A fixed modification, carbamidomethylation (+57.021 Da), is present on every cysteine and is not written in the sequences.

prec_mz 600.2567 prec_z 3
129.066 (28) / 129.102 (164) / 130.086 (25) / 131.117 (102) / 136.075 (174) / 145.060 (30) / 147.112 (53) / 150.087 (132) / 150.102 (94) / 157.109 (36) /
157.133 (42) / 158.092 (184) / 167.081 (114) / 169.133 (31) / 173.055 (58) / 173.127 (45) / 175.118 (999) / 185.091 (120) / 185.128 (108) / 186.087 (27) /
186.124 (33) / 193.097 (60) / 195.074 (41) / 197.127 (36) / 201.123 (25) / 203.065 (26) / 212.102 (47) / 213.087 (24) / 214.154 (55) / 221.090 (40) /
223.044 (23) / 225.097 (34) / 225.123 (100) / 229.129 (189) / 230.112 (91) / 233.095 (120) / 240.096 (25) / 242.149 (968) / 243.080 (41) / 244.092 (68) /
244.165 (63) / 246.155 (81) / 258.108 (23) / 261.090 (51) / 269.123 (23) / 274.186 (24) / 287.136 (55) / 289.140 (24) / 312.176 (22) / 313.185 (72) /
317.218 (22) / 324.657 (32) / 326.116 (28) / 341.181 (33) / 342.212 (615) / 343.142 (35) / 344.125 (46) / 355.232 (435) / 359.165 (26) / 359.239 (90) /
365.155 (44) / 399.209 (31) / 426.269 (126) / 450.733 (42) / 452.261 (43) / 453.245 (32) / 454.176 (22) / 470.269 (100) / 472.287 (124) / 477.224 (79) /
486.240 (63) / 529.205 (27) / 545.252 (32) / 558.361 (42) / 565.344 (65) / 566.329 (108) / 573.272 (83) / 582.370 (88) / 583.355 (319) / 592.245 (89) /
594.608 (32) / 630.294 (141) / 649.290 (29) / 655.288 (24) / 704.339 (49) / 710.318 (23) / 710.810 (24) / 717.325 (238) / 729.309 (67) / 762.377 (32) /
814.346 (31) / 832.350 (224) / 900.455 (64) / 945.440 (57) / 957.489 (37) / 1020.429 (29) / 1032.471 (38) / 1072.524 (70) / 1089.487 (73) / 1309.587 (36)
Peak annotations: 175.118 = y1 +R, 312.176 = y2 +H, 399.209 = y3 +S, 486.240 = y4 +S, 573.272 = y5 +S, 287.136 = y5^2, 630.294 = y6 +G, 717.325 = y7 +S, 359.165 = y7^2, 832.350 = y8 +D, 945.440 = y9 +L, 1032.471 = y10 +S, 1089.487 = y11 +G, 545.252 = y11^2, 1309.587 = y13 +GY, 655.288 = y13^2, 261.090 = b2 +EM, 157.109 = y1-H2O, 158.092 = y1-NH3, 814.346 = y8-H2O, 710.318 = y14-H2O^2, 710.810 = y14-NH3^2, 243.080 = b2-H2O, 344.125 = b3-H2O, 529.205 = b5-H2O, 233.095 = a2, 136.075 = immonium Y
Putative peptide: EMTQGYGSLDSGSSSHR (confidence 0.99)
Modified residues: none | Explained intensity: 31% | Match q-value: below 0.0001 | Measured neutral mass: 1797.748 Da

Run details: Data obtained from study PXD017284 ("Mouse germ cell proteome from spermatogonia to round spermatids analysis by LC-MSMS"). The biological source of the sample is Mus musculus. Conditions of this sample: material: male germ cells; fraction: fraction 1. Protein digestion was performed with trypsin. Spectra from Q Exactive HF, fragmentation method HCD.